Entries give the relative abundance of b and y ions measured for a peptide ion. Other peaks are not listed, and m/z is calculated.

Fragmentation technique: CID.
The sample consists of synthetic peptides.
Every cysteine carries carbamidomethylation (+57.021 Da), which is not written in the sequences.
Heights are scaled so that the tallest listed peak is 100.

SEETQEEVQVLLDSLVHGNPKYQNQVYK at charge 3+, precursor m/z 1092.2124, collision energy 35
346.124	1	b3
409.245	4	y3
447.172	4	b4
471.738	2	y7++
537.303	4	y4
575.231	4	b5
584.311	7	y9++
641.333	2	y10++
651.346	6	y5
669.844	13	y11++
704.273	8	b6
738.373	24	y12++
779.405	7	y6
787.907	15	y13++
833.316	14	b7
844.449	9	y14++
887.965	58	y15++
932.384	12	b8
942.468	11	y7
945.479	45	y16++
968.979	4	b17++
997.489	8	b18++
1002.021	39	y17++
1054.511	15	b19++
1058.563	100	y18++
1060.443	35	b9
1070.563	36	y8
1103.037	5	b20++
1108.097	33	y19++
1159.511	21	b10
1167.085	1	b21++
1167.616	14	y9
1172.126	88	y20++
1221.661	79	y21++
1248.616	5	b22++
1272.595	13	b11
1281.659	5	y10
1286.182	85	y22++
1312.646	2	b23++
1338.680	14	y11
1350.703	96	y23++
1369.667	9	b24++
1385.679	7	b12
1414.733	29	y24++
1433.696	2	b25++
1465.256	25	y25++
1475.739	7	y12
1483.230	12	b26++
1500.706	8	b13
1529.778	14	y26++
1564.762	4	b27++
1574.807	1	y13
1587.738	2	b14
1700.823	4	b15
1774.923	2	y15
1936.950	2	b17

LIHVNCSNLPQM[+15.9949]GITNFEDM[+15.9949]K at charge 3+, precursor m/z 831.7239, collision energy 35
294.148	6	y2
409.175	4	y3
463.303	2	b4
469.729	2	b8++
507.234	1	y8++
526.271	6	b9++
538.218	9	y4
577.346	3	b5
609.263	3	y10++
638.827	4	b11++
685.286	8	y5
712.345	16	b12++
721.818	100	y12++
737.376	3	b6
740.855	5	b13++
778.360	14	y13++
797.397	39	b14++
799.329	17	y6
824.408	3	b7
847.921	6	b15++
900.377	27	y7
904.943	2	b16++
938.451	9	b8
958.913	3	y16++
978.477	14	b17++
1013.461	3	y8
1015.934	1	y17++
1042.998	9	b18++
1051.535	57	b9
1070.482	15	y9
1100.512	4	b19++
1133.998	1	y19++
1174.029	3	b20++
1217.518	5	y10
1276.647	3	b11
1345.576	2	y11
1442.629	8	y12

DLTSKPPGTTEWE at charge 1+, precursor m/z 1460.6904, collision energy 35
819.352	4	y7
897.468	3	b9
916.405	100	y8
1044.500	4	y9
1127.558	3	b11
1131.532	3	y10
1232.579	3	y11
1313.637	5	b12
1345.663	10	y12

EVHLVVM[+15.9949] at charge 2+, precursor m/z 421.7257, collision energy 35
166.053	100	y1
265.122	60	y2
357.204	2	y6++
364.190	3	y3
366.177	3	b3
477.274	2	y4
479.261	7	b4
578.330	46	b5
614.333	3	y5
677.398	77	b6

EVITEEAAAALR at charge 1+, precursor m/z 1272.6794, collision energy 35
359.240	1	y3
430.277	5	y4
443.250	2	b4
501.314	9	y5
572.352	100	y6
701.394	90	y7
772.372	10	b7
830.437	13	y8
843.409	14	b8
914.447	23	b9
931.484	13	y9
985.484	16	b10
1044.568	13	y10
1143.637	84	y11

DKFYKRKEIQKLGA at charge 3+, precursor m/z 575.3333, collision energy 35
244.129	3	b2
260.160	2	y3
388.255	2	y4
391.198	3	b3
443.771	1	y8++
483.780	7	b7++
516.314	4	y5
521.822	14	y9++
548.301	10	b8++
554.261	13	b4
585.870	4	y10++
604.843	1	b9++
629.398	4	y6
667.401	38	y11++
668.872	11	b10++
682.356	3	b5
732.920	16	b11++
740.935	100	y12++
758.441	2	y7
789.462	13	b12++
817.972	3	b13++
886.536	1	y8

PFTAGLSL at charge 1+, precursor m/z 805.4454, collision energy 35
245.128	2	b2
332.218	4	y3
346.176	12	b3
389.239	2	y4
417.213	11	b4
460.277	7	y5
474.235	17	b5
561.324	17	y6
587.319	100	b6
674.351	47	b7
708.393	2	y7

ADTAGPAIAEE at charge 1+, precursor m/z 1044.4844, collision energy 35
461.224	1	y4
513.230	1	b6
584.267	15	b7
629.314	31	y6
686.336	61	y7
697.352	100	b8
757.373	14	y8
768.389	64	b9
858.420	17	y9
897.431	81	b10

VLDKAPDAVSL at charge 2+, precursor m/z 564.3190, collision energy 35
213.160	11	b2
219.134	39	y2
318.202	3	y3
328.187	4	b3
400.729	3	y8++
405.721	4	b8++
455.256	19	b9++
456.282	11	b4
458.243	8	y9++
498.772	100	b10++
504.266	3	y5
514.785	7	y10++
527.319	25	b5
601.319	16	y6
624.372	4	b6
672.356	8	y7
739.398	3	b7
800.451	4	y8
810.436	15	b8
909.504	100	b9
915.478	44	y9
996.536	7	b10
1028.562	2	y10

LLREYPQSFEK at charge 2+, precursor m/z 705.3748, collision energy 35
227.175	2	b2
276.155	13	y2
383.277	13	b3
386.721	1	b6++
423.224	20	y3
449.719	1	y7++
450.751	4	b7++
494.267	11	b8++
510.256	39	y4
512.319	24	b4
567.801	6	b9++
592.291	12	y9++
632.322	4	b10++
638.314	4	y5
648.833	13	y10++
675.382	100	b5
735.367	68	y6
772.435	8	b6
898.430	21	y7
900.494	72	b7
987.526	46	b8
1027.473	14	y8
1134.594	62	b9
1183.574	4	y9
1263.637	80	b10

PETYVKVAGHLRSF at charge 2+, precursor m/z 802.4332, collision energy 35
328.150	13	b3
409.219	13	y3
444.745	4	b8++
473.256	10	b9++
491.214	17	b4
507.796	5	y9++
522.303	19	y4
541.785	1	b10++
557.330	5	y10++
590.282	29	b5
598.327	2	b11++
638.862	13	y11++
659.362	20	y5
676.378	56	b12++
689.385	100	y12++
716.384	71	y6
718.377	23	b6
719.894	26	b13++
753.907	24	y13++
787.421	92	y7
817.445	13	b7
886.489	98	y8
888.483	45	b8
945.504	10	b9
1014.584	81	y9
1082.563	16	b10
1113.653	27	y10
1195.647	13	b11
1276.716	9	y11
1377.764	5	y12

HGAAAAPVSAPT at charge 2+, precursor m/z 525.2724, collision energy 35
217.118	48	y2
288.155	3	y3
375.187	4	y4
408.199	14	b5
417.217	4	b10++
465.743	6	b11++
474.256	1	y5
479.236	12	b6
571.309	9	y6
642.346	2	y7
675.357	10	b8
762.389	4	b9
833.426	100	b10

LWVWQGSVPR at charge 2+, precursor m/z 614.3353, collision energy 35
175.119	1	y1
272.172	75	y2
300.171	61	b2
371.240	17	y3
399.239	29	b3
458.272	8	y4
464.754	5	y8++
515.294	49	y5
557.793	12	y9++
585.318	15	b4
643.352	28	y6
713.377	22	b5
770.398	7	b6
829.432	89	y7
857.430	12	b7
928.500	100	y8
956.499	54	b8
1053.552	2	b9
1114.579	1	y9